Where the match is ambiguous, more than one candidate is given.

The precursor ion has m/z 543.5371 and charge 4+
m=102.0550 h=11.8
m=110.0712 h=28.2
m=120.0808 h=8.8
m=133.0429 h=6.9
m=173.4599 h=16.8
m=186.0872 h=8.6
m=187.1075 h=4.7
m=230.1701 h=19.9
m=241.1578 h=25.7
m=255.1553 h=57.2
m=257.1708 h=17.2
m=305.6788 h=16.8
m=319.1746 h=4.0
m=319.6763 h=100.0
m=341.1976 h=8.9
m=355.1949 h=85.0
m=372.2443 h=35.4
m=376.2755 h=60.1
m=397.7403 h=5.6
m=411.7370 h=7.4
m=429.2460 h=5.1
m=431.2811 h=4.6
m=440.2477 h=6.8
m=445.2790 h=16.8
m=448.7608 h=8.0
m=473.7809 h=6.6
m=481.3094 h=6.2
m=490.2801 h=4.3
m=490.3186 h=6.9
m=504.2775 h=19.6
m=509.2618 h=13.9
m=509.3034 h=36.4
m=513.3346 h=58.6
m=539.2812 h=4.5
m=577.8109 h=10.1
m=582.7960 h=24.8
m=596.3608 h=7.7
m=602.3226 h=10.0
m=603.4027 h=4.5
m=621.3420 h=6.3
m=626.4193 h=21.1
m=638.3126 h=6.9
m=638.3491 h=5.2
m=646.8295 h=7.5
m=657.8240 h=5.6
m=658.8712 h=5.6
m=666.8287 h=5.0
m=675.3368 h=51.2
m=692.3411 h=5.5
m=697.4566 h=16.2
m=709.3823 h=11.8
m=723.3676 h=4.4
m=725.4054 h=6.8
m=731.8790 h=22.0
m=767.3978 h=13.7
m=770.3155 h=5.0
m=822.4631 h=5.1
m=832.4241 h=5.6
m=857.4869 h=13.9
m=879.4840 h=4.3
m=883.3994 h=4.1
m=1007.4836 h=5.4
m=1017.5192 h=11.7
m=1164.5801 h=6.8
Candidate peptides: {"[TMT6plex]-AAHEALGQFC[Carbamidomethyl]C[Carbamidomethyl]ALHK[TMT6plex]": "high, 99%"}
Calculated monoisotopic mass: 2170.1181 Da
Precursor mass error: +0.5 ppm
Cleavages seen: 13 of 14
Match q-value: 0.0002
Protein's organism: Homo sapiens
Neutral mass: 2170.119 Da
Order taken from the database: A1-A2
What each peak is: 376.28 = y1; 513.33 = y2; 257.17 = y2^2; 626.42 = y3; 697.46 = y4; 857.49 = y5; 429.25 = y5^2; 1017.52 = y6; 509.26 = y6^2; 1164.58 = y7; 582.80 = y7^2; 646.83 = y8^2; 675.34 = y9^2; 731.88 = y10^2; 767.40 = y11^2; 372.24 = b2; 509.30 = b3; 255.16 = b3^2; 638.35 = b4; 319.68 = b4^2; 709.38 = b5; 355.19 = b5^2; 822.46 = b6; 411.74 = b6^2; 879.48 = b7; 440.25 = b7^2; 504.28 = b8^2; 577.81 = b9^2; 657.82 = b10^2; 638.31 = y8-NH3^2; 666.83 = y9-NH3^2; 723.37 = y10-NH3^2; 481.31 = a3; 539.28 = precursor-NH3^4; 186.09 = int GQ; 102.06 = immonium E; 110.07 = immonium H; 120.08 = immonium F; 133.04 = immonium C(cam); 230.17 = tag ion

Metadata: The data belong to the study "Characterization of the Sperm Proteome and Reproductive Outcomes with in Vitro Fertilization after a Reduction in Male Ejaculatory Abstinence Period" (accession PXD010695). Taxonomy: Homo sapiens. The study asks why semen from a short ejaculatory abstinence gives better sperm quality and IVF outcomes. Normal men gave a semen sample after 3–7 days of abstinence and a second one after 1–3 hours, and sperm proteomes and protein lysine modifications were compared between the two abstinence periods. Recorded for this sample: material: sperm from semen; clinical group: normal. The protein sample was treated with trypsin for digestion. Instrument used: Orbitrap Fusion. Fragmentation used: HCD.